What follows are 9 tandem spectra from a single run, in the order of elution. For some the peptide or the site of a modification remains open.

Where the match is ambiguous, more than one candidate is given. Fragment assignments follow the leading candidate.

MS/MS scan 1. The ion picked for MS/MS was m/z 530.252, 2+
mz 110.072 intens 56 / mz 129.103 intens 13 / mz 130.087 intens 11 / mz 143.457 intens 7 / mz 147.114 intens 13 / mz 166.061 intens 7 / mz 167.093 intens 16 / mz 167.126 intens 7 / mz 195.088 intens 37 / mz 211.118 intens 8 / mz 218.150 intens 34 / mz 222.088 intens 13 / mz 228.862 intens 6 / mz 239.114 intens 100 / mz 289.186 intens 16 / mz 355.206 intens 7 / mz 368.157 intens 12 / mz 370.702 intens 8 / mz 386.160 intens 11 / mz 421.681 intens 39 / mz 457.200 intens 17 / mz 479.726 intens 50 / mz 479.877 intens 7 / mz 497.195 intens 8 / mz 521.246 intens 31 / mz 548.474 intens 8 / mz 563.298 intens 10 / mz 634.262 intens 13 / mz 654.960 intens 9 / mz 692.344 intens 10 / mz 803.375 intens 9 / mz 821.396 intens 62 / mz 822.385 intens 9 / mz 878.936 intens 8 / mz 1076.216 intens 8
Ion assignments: {"147.114": "y1 +K", "218.150": "y2 +A", "289.186": "y3 +A", "563.298": "y5 +HH", "692.344": "y6 +E", "821.396": "y7 +E", "479.726": "y8^2 +H", "239.114": "b2 +TH", "368.157": "b3 +E", "497.195": "b4 +E", "634.262": "b5 +H", "386.160": "b6^2 +H", "421.681": "b7^2 +A", "457.200": "b8^2 +A", "129.103": "y1-H2O", "130.087": "y1-NH3", "803.375": "y7-H2O", "211.118": "a2", "521.246": "precursor-H2O^2", "110.072": "immonium H"}
Peptide: THEEHHAAK
Match probability: 90%
Protein: ATP-dependent 6-phosphofructokinase, muscle type (PFKM, P08237)

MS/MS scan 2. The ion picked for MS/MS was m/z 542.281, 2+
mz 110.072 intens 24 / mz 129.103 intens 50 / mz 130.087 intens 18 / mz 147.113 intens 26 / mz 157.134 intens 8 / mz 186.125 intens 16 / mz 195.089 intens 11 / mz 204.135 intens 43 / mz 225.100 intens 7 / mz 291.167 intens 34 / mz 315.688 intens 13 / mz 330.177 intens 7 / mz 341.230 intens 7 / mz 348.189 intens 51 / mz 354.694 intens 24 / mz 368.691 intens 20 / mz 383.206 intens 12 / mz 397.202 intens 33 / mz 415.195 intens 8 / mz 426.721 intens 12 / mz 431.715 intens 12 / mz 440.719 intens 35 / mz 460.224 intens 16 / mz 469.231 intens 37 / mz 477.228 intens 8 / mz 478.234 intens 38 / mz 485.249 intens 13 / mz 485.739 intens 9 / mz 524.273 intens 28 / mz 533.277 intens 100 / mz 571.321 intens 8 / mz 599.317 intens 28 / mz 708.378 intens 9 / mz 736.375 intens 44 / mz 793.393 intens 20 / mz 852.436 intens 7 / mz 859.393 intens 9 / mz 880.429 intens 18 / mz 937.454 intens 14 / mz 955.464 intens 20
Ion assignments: {"147.113": "y1 +K", "204.135": "y2 +G", "291.167": "y3 +S", "348.189": "y4 +G", "485.249": "y5 +H", "485.739": "y9^2", "341.230": "b3 +IAR", "599.317": "b5 +EE", "736.375": "b6 +H", "368.691": "b6^2", "793.393": "b7 +G", "397.202": "b7^2", "880.429": "b8 +S", "440.719": "b8^2", "937.454": "b9 +G", "469.231": "b9^2", "129.103": "y1-H2O", "130.087": "y1-NH3", "186.125": "y2-H2O", "330.177": "y4-H2O", "477.228": "y9-NH3^2", "431.715": "b8-H2O^2", "460.224": "b9-H2O^2", "157.134": "a2", "571.321": "a5", "708.378": "a6", "852.436": "a8", "533.277": "precursor-H2O^2", "195.089": "int(HG)", "415.195": "int(REE)", "110.072": "immonium H"}
Peptide: IAREEHGSGK
Match probability: 99%
Protein: Elongator complex protein 3 (ELP3, Q9H9T3)

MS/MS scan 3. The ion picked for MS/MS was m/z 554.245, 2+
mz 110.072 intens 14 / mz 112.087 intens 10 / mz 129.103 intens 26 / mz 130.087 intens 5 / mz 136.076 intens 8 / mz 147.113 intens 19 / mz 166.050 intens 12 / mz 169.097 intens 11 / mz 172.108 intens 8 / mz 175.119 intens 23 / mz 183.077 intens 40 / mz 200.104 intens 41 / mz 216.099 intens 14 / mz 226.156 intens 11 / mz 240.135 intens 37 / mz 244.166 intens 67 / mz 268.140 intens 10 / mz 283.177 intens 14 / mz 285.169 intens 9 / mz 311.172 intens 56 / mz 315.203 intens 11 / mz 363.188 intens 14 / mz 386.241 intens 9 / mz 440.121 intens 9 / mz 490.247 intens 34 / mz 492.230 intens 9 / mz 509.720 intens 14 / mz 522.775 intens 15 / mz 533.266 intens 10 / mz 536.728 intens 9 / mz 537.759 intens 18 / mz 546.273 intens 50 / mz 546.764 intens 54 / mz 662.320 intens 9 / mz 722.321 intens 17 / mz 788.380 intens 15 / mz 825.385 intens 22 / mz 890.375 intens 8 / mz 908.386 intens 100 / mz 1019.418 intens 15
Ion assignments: {"147.113": "y1 +K", "363.188": "y3 +SE", "492.230": "y4 +E", "722.321": "y6 +TE", "908.386": "y8 +GE", "200.104": "b2 +AQ", "129.103": "y1-H2O", "130.087": "y1-NH3", "890.375": "y8-H2O", "1019.418": "y9-NH3", "509.720": "y9-H2O^2", "183.077": "b2-NH3", "172.108": "a2"}
Peptide: AQGETEESEK
Match probability: 99%
Protein: Mediator of RNA polymerase II transcription subunit 1 (MED1, Q15648)

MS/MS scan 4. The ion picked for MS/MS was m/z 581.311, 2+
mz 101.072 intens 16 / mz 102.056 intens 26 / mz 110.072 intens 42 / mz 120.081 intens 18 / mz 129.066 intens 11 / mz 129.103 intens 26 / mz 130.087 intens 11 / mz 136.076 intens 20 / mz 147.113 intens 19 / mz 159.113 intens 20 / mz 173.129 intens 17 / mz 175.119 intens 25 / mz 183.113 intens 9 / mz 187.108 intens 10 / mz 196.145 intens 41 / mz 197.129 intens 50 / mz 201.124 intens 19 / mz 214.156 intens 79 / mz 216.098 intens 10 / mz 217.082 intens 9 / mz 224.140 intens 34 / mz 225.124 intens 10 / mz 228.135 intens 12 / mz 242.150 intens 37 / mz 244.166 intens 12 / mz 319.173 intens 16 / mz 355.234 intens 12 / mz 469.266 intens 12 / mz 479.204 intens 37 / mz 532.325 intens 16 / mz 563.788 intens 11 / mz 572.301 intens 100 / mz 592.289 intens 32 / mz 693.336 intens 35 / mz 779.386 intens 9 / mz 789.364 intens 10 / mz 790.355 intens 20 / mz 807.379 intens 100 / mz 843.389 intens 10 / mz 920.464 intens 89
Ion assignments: {"175.119": "y1 +R", "319.173": "y3 +SG", "479.204": "y4 +C[Carbamidomethyl]", "592.289": "y5 +L", "693.336": "y6 +T", "807.379": "y7 +N", "920.464": "y8 +I", "242.150": "b2 +QL", "355.234": "b3 +I", "789.364": "y7-H2O", "790.355": "y7-NH3", "224.140": "b2-H2O", "225.124": "b2-NH3", "101.072": "a1", "214.156": "a2", "572.301": "precursor-H2O^2", "216.098": "int(NT)", "228.135": "int(IN)"}
Peptide: QLINTLC[Carbamidomethyl]SGR
Match probability: 99%
Protein: Fanconi anemia group I protein (FANCI, Q9NVI1)

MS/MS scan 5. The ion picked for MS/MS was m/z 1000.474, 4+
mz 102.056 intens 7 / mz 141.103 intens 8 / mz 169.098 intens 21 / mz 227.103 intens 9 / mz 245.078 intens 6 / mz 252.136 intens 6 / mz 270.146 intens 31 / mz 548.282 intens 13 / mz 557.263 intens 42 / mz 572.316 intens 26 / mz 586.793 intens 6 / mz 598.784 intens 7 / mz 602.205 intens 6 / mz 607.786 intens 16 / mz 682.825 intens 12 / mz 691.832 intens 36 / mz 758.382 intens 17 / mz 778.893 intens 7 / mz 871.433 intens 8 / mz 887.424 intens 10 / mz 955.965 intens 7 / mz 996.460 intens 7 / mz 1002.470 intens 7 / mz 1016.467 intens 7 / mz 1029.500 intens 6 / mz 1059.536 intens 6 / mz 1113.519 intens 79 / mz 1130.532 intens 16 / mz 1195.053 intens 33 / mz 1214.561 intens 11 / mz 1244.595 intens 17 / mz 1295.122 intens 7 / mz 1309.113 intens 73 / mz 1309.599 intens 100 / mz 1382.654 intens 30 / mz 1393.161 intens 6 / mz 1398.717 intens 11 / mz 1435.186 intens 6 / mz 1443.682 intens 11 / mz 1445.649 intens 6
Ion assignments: {"572.316": "y5", "758.382": "y7 +GE", "887.424": "y8 +E", "1016.467": "y9 +E", "1113.519": "y10 +P", "557.263": "y10^2", "1214.561": "y11 +T", "607.786": "y11^2", "1382.654": "y13 +PA", "691.832": "y13^2", "548.282": "b4", "871.433": "b7 +PPE", "1002.470": "b8 +M", "586.793": "b10^2 +IG", "778.893": "b13^2 +PMR", "955.965": "b16^2 +PEQ", "1029.500": "b17^2 +F", "1130.532": "b19^2 +SD", "1195.053": "b20^2 +E", "1244.595": "b21^2 +V", "1309.113": "b22^2 +E", "1393.161": "b24^2 +PA", "1443.682": "b25^2 +T", "598.784": "y11-H2O^2", "682.825": "y13-H2O^2", "141.103": "int(PA-CO)", "169.098": "int(PA)", "227.103": "int(EP)", "245.078": "int(DE)", "252.136": "int(PAT-H2O)", "270.146": "int(PAT)", "102.056": "immonium E"}
Peptide: RYVEPPEMIGPMRPEQFSDEVEPATPEEGEPATQR
Match probability: 70%
Runners-up: RYVQ[Deamidated]PPEMIGPMRPEQFSDEVEPATPEEGEPATQR (20%)

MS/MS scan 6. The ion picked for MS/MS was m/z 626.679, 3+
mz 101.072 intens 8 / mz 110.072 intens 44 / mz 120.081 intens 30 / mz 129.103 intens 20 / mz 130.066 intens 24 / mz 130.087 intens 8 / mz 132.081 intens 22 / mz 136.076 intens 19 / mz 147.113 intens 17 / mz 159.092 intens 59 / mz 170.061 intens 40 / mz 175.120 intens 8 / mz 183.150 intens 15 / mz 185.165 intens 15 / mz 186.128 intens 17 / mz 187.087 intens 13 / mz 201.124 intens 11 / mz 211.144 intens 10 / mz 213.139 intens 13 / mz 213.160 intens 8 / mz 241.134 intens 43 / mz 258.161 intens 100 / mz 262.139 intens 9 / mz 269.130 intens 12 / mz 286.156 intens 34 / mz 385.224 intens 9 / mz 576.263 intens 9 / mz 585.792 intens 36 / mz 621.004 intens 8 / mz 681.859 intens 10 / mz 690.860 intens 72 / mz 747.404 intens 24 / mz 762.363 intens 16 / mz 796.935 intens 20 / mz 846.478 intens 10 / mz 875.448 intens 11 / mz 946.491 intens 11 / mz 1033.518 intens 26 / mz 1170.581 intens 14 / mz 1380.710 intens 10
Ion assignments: {"147.113": "y1 +K", "262.139": "y2 +D", "576.263": "y5 +ADQ", "762.363": "y7 +SV", "875.448": "y8 +L", "946.491": "y9 +A", "1033.518": "y10 +S", "1170.581": "y11 +H", "585.792": "y11^2", "1380.710": "y13 +PL", "690.860": "y13^2", "747.404": "y14^2 +L", "796.935": "y15^2 +V", "846.478": "y16^2 +V", "286.156": "b2 +WV", "385.224": "b3 +V", "129.103": "y1-H2O", "130.087": "y1-NH3", "187.087": "y3-NH3^2", "681.859": "y13-H2O^2", "258.161": "a2", "621.004": "precursor-NH3^3", "183.150": "int(LP-CO)", "185.165": "int(VL-CO)", "201.124": "int(LS)", "211.144": "int(LP)", "213.160": "int(VL)", "101.072": "immonium Q", "110.072": "immonium H", "159.092": "immonium W"}
Peptide: WVVLPLHSALSVADQDK
Match probability: 99%
Protein: Probable ATP-dependent RNA helicase DHX34 (DHX34, Q14147)

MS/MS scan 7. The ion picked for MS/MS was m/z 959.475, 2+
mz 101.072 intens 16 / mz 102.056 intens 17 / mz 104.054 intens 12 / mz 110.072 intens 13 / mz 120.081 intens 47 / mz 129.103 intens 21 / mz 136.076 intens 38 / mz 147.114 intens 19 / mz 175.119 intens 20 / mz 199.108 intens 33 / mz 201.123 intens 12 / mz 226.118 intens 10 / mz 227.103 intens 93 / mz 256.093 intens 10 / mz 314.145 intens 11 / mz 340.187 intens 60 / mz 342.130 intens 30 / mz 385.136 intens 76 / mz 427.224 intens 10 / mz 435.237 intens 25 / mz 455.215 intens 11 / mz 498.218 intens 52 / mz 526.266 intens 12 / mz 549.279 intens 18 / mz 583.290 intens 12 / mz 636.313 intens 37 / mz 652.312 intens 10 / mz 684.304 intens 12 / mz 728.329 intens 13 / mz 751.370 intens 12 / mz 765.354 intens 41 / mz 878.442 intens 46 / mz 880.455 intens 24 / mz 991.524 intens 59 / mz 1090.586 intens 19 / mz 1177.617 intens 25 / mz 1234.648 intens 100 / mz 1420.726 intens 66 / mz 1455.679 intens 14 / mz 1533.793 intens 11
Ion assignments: {"175.119": "y1 +R", "435.237": "y3 +PY", "549.279": "y4 +N", "636.313": "y5 +S", "765.354": "y6 +E", "878.442": "y7 +L", "991.524": "y8 +L", "1090.586": "y9 +V", "1177.617": "y10 +S", "1234.648": "y11 +G", "1420.726": "y12 +W", "1533.793": "y13 +L", "880.455": "y15^2 +PE", "256.093": "b2 +[Carbamyl]-DP", "385.136": "b3 +E", "498.218": "b4 +L", "684.304": "b5 +W", "199.108": "int(PE-CO)", "227.103": "int(PE)", "340.187": "int(PEL)", "526.266": "int(PELW)", "583.290": "int(PELWG)", "102.056": "immonium E", "136.076": "immonium Y"}
Peptide: [Carbamyl]-DPELWGSVLLESNPYR
Match probability: 99%
Protein: Clathrin heavy chain 1 (CLTC, Q00610)

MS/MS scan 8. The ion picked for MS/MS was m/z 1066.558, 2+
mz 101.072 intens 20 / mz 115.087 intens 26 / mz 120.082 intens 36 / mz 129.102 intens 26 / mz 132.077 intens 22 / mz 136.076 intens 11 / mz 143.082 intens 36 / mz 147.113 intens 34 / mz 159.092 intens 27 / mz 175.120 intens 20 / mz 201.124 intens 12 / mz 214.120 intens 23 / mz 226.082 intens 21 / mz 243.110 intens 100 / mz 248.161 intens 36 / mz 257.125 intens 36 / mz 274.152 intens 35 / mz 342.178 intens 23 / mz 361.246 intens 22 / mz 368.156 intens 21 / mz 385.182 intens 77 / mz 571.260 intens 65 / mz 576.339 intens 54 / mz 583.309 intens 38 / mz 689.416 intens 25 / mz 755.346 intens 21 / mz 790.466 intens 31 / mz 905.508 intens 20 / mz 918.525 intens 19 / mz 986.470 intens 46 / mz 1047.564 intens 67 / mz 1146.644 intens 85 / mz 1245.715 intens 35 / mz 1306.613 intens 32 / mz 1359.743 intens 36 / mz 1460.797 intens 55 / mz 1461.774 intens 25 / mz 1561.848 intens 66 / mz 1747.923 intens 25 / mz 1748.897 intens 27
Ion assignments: {"147.113": "y1 +K", "248.161": "y2 +T", "361.246": "y3 +L", "576.339": "y5 +SQ", "689.416": "y6 +L", "790.466": "y7 +T", "918.525": "y8 +Q", "1047.564": "y9 +E", "1146.644": "y10 +V", "1245.715": "y11 +V", "1359.743": "y12 +N", "1460.797": "y13 +T", "1561.848": "y14 +T", "1747.923": "y15 +W", "143.082": "b1 +[Carbamyl]-V", "257.125": "b2 +N", "385.182": "b3 +Q", "571.260": "b4 +W", "986.470": "b8", "129.102": "y1-H2O", "368.156": "b3-NH3", "755.346": "b6-H2O", "115.087": "a1", "201.124": "int(LS)", "214.120": "int(NV)", "243.110": "int(NQ)", "101.072": "immonium Q", "159.092": "immonium W"}
Peptide: [Carbamyl]-VNQWTTNVVEQTLSQLTK
Match probability: 99%
Protein: Dynein light chain Tctex-type 1 (DYNLT1, P63172)

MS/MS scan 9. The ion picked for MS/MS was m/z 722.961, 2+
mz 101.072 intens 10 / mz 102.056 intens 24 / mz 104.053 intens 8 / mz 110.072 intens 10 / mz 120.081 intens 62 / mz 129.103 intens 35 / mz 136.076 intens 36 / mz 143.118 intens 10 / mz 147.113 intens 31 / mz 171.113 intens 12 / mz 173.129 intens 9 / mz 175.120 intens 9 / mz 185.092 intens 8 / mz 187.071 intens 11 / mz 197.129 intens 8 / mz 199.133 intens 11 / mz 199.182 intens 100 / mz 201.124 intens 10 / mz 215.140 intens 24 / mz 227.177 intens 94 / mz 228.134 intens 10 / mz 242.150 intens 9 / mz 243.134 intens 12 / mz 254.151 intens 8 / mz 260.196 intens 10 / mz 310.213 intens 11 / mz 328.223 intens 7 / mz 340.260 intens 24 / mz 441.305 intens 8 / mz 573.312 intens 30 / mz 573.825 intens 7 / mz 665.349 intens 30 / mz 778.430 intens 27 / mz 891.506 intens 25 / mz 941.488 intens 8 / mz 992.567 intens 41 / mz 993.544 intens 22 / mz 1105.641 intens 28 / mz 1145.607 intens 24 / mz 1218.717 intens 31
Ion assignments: {"147.113": "y1 +K", "260.196": "y2 +L", "665.349": "y5 +FEE", "778.430": "y6 +L", "891.506": "y7 +L", "992.567": "y8 +T", "1105.641": "y9 +L", "1218.717": "y10 +L", "227.177": "b2 +IL", "340.260": "b3 +L", "129.103": "y1-H2O", "199.182": "a2", "197.129": "int(LT-H2O)", "215.140": "int(LT)", "243.134": "int(EL)", "310.213": "int(LLT-H2O)", "328.223": "int(LLT)", "441.305": "int(LLLT)", "102.056": "immonium E", "120.081": "immonium F"}
Peptide: ILLLTLLFEELK
Match probability: 99%
Protein: E3 ubiquitin-protein ligase HUWE1 (HUWE1, Q7Z6Z7)

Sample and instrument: The specimen is from Homo sapiens. Recorded for this sample: material: cell line; strain: IGROV1. Enzymatic digestion was performed using trypsin. Fragmented by HCD.